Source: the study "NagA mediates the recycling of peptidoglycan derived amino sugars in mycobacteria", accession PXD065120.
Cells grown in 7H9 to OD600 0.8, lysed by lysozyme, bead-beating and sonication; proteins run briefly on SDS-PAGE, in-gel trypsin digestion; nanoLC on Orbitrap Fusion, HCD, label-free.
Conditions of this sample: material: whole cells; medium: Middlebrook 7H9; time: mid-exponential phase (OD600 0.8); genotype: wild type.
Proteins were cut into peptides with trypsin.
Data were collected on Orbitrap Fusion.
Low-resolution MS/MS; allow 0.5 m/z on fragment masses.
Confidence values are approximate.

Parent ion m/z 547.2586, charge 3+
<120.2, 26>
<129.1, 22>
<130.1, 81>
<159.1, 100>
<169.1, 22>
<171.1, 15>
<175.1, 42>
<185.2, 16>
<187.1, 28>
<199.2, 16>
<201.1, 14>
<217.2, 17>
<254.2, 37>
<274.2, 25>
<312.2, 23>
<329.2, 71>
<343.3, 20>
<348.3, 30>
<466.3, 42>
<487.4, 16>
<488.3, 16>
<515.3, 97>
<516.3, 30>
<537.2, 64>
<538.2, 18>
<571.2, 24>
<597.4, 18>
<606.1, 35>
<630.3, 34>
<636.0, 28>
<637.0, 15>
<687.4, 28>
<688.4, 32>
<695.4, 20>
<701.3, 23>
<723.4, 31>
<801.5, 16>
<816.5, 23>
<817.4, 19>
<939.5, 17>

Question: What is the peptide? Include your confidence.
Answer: PRPDAWTDADWPGR
Confidence: 0.99

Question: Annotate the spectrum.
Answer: y1 (175.1), y3 (329.2), y4 (515.3), y5 (630.3), y6 (701.3), y7 (816.5), b2 (254.2), b4 (466.3), b5 (537.2), b6 (723.4), b8 (939.5), y3-NH3 (312.2), a6 (695.4), imm(W) (159.1), y4 M+1 (516.3), b5 M+1 (538.2)

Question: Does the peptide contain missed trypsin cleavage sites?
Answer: Missed cleavages: none.

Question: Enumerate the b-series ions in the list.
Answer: b2, b4, b5, b6 and b8.

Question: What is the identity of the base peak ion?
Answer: The peak at m/z 159.1 belongs to imm(W), i.e. the immonium ion of tryptophan.